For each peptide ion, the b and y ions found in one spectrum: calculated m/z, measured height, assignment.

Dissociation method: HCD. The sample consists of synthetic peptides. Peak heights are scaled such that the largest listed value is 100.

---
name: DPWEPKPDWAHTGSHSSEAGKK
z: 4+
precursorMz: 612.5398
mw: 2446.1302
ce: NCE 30
peakList:
  847.898: 100  # y16(2+)
  608.299: 66  # y17(3+)
  640.650: 62  # y18(3+)
  613.300: 49  # y12(2+)
  745.691: 35  # y20(3+)
  147.113: 31  # y1
  399.166: 31  # b3
  528.209: 30  # b4
  213.087: 27  # b2
  706.373: 25  # y7
  565.601: 23  # y16(3+)
  619.341: 19  # y6
  960.472: 17  # y18(2+)
  544.770: 15  # y11(2+)
  741.858: 15  # y14(2+)
  403.266: 13  # y4
  494.908: 12  # y14(3+)
  409.202: 10  # y12(3+)
  648.818: 10  # y13(2+)
  683.664: 8  # y19(3+)
  532.309: 7  # y5
  965.436: 7  # b8
  1088.533: 7  # y11
  275.208: 6  # y2
  581.262: 6  # b15(3+)
  767.682: 6  # b21(3+)
  799.371: 6  # y15(2+)
  987.485: 6  # y10
  332.229: 5  # y3
  353.690: 5  # y7(2+)
  422.220: 5  # y8(2+)
  425.708: 5  # b7(2+)
  483.222: 5  # b8(2+)
  494.246: 5  # y10(2+)
  682.298: 4  # b18(3+)
  759.344: 4  # b13(2+)
  930.464: 4  # y9
  610.273: 3  # b16(3+)
  843.432: 3  # y8
  850.409: 3  # b7
  1058.461: 3  # b19(2+)
  1222.553: 3  # b10

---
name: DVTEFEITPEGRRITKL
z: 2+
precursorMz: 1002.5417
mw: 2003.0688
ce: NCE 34
peakList:
  945.028: 100  # y16(2+)
  936.994: 69  # b16(2+)
  780.449: 57  # y13(2+)
  642.393: 32  # y11(2+)
  445.193: 30  # b4
  215.103: 26  # b2
  721.304: 25  # b6
  765.881: 25  # b13(2+)
  843.552: 25  # y7
  316.150: 24  # b3
  535.327: 15  # y9(2+)
  585.851: 15  # y10(2+)
  844.970: 15  # y14(2+)
  895.494: 15  # y15(2+)
  1069.648: 15  # y9
  592.261: 13  # b5
  1170.695: 10  # y10
  630.430: 9  # y5
  706.915: 9  # y12(2+)
  260.197: 7  # y2

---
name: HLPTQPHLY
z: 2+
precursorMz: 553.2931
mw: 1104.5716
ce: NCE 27
peakList:
  251.150: 100  # b2
  855.436: 90  # y7
  406.214: 28  # b7(2+)
  529.277: 26  # y4
  674.362: 19  # b6
  462.756: 14  # b8(2+)
  577.309: 6  # b5
  968.520: 6  # y8
  811.421: 4  # b7
  295.165: 3  # y2
  348.203: 3  # b3
  432.224: 3  # y3
  484.764: 3  # y8(2+)
  657.336: 3  # y5
  182.081: 2  # y1
  428.222: 2  # y7(2+)
  758.383: 2  # y6
  449.251: 1  # b4

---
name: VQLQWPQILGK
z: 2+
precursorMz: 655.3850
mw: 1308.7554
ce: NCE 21
peakList:
  228.134: 100  # b2
  1082.636: 92  # y9
  841.493: 66  # y7
  969.552: 42  # y8
  341.218: 35  # b3
  204.134: 28  # y2
  469.277: 25  # b4
  317.218: 20  # y3
  541.821: 18  # y9(2+)
  1106.636: 15  # b9
  605.851: 14  # y10(2+)
  993.552: 9  # b8
  430.302: 4  # y4
  147.113: 3  # y1
  880.468: 3  # b7
  485.279: 2  # y8(2+)
  558.361: 2  # y5
  752.409: 2  # b6
  1163.657: 2  # b10

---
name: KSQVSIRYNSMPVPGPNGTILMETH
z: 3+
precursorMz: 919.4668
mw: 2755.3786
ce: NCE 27
peakList:
  633.811: 100  # y12(2+)
  745.893: 60  # b13(2+)
  156.077: 38  # y1
  647.832: 27  # b11(2+)
  1266.615: 27  # y12
  696.359: 23  # b12(2+)
  257.124: 8  # y2
  556.774: 8  # y10(2+)
  1294.657: 8  # b11
  1490.778: 8  # b13
  630.292: 6  # y5
  901.445: 6  # y8
  1112.541: 6  # y10
  1169.562: 6  # y11
  517.208: 4  # y4
  585.285: 4  # y11(2+)
  1120.596: 4  # b21(2+)
  386.167: 2  # y3
  582.312: 2  # b10(2+)
  743.376: 2  # y6
  822.930: 2  # b15(2+)
  1301.162: 2  # b24(2+)
  1314.649: 2  # y24(2+)

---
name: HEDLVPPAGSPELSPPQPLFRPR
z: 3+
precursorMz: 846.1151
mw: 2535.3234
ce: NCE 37
peakList:
  972.029: 100  # y18(2+)
  495.220: 42  # b4
  382.136: 41  # b3
  267.109: 33  # b2
  594.288: 25  # b5
  923.502: 22  # y17(2+)
  1107.642: 13  # y9
  554.325: 9  # y9(2+)
  767.430: 8  # y13(2+)
  1135.618: 8  # y21(2+)
  272.172: 7  # y2
  1021.563: 7  # y19(2+)
  785.478: 6  # y6
  175.119: 4  # y1
  654.383: 4  # y11(2+)
  839.457: 4  # y15(2+)
  874.976: 4  # y16(2+)
  1078.105: 4  # y20(2+)
  1194.674: 4  # y10
  1200.140: 4  # y22(2+)
  1533.854: 4  # y13
  597.841: 3  # y10(2+)
  1010.589: 3  # y8
  1307.758: 3  # y11
  505.798: 2  # y8(2+)
  810.946: 2  # y14(2+)
  1003.484: 1  # b10

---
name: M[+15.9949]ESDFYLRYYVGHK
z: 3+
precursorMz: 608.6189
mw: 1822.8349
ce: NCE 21
peakList:
  774.386: 100  # y12(2+)
  277.085: 25  # b2
  599.822: 20  # y9(2+)
  730.870: 19  # y11(2+)
  838.907: 19  # y13(2+)
  673.356: 17  # y10(2+)
  147.113: 6  # y1
  479.144: 6  # b4
  518.290: 6  # y8(2+)
  364.117: 4  # b3
  461.748: 4  # y7(2+)
  766.388: 4  # y6
  440.262: 3  # y4
  341.193: 1  # y3
  529.734: 1  # b8(2+)
  611.266: 1  # b9(2+)

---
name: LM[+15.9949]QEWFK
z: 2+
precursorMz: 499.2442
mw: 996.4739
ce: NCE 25
peakList:
  737.362: 100  # y5
  884.397: 46  # y6
  442.702: 30  # y6(2+)
  261.127: 28  # b2
  147.113: 17  # y1
  294.181: 15  # y2
  480.261: 15  # y3
  609.303: 15  # y4
  518.228: 6  # b4
  704.307: 5  # b5
  851.376: 5  # b6
  389.185: 4  # b3

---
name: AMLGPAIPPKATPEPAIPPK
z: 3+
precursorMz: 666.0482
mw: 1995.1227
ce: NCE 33
peakList:
  341.218: 100  # y3
  671.890: 61  # y13(2+)
  203.085: 26  # b2
  244.166: 17  # y2
  1342.773: 17  # y13
  622.392: 10  # y6
  147.113: 8  # y1
  840.988: 7  # y17(2+)
  848.488: 7  # y8
  812.477: 5  # y16(2+)
  541.280: 4  # b6
  897.530: 4  # y18(2+)
  1245.702: 4  # b13
  171.113: 3  # y3(2+)
  316.169: 3  # b3
  373.190: 3  # b4
  424.747: 3  # y8(2+)
  1020.572: 3  # y10
  311.700: 1  # y6(2+)
  454.302: 1  # y4
  728.432: 1  # y14(2+)
  949.535: 1  # y9